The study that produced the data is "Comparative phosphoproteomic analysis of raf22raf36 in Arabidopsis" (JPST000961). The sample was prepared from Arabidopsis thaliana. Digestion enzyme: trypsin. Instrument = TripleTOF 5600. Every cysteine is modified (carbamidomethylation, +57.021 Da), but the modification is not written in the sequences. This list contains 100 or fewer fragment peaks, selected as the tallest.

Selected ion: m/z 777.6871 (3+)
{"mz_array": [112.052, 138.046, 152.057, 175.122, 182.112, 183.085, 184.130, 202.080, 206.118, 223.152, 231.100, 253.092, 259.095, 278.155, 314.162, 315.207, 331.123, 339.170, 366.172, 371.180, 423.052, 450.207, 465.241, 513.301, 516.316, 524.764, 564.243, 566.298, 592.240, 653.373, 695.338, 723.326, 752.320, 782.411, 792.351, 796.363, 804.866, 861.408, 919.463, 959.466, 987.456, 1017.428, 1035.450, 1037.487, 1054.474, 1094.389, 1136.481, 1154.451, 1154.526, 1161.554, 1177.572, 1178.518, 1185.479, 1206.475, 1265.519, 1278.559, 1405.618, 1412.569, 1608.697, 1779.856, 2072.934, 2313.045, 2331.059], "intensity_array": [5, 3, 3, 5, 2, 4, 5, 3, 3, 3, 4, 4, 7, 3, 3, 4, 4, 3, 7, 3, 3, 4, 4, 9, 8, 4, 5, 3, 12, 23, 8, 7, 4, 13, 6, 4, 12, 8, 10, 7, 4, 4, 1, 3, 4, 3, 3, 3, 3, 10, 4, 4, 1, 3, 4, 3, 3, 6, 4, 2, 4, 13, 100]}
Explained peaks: 175.122 [y1+ +R]; 516.316 [y4+ +VLE]; 653.373 [y5+ +H]; 782.411 [y6+ +E]; 919.463 [y7+ +H]; 524.764 [y8++ +E]; 1177.572 [y9+ +E]; 1608.697 [y13+]; 804.866 [y13++]; 861.408 [y14++ +I]; 987.456 [y16++ +DH]; 2072.934 [y17+ +V]; 259.095 [b2+ +EE]; 723.326 [b6+]; 1412.569 [b12+]; 796.363 [y13-NH3++]; 592.240 [b5-H2O+]; 792.351 [b7-H2O+]; 1035.450 [b9-H2O+]; 1136.481 [b10-H2O+]; 1265.519 [b11-H2O+]; 231.100 [a2+]; 695.338 [a6+]; 2331.059 [precursor+]; 331.123 [int(SNE)]
Peptide: EEVDHISNETEEHEHVLER 99%
PTMs: none
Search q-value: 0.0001
Neutral mass: 2330.039 Da